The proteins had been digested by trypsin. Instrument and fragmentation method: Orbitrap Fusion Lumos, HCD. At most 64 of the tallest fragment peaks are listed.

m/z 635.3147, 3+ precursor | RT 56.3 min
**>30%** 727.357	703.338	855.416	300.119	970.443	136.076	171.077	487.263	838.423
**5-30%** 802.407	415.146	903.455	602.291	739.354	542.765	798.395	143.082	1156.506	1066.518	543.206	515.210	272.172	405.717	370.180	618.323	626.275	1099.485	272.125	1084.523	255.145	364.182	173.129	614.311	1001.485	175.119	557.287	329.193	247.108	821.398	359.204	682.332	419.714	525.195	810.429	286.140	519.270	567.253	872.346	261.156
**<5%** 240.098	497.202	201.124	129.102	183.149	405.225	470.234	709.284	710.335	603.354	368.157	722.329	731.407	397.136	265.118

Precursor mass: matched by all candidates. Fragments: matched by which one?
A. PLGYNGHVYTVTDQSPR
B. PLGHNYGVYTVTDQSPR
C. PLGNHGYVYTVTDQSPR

The answer is B. Per candidate, the matched b and y ions number 14 for A, 17 for B and 15 for C.

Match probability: 0.99
Peak labels: y1+ 175.119, y2+ 272.172, y3+ 359.204, y4+ 487.263, y5+ 602.291, y6+ 703.338, y7+ 802.407, y8+ 903.455, y9+ 1066.518, b4+ 405.225, b5+ 519.270, b6+ 682.332, b7+ 739.354, b7++ 370.180, b8+ 838.423, b8++ 419.714, b9+ 1001.485, y2-NH3+ 255.145, y4-NH3+ 470.234, b7-NH3+ 722.329, b8-NH3+ 821.398, b10-H2O+ 1084.523, b10-H2O++ 542.765, a2+ 183.149, a8+ 810.429, int TV-CO 173.129, int TV 201.124, int YT-H2O 247.108, int YT 265.118, Y immonium 136.076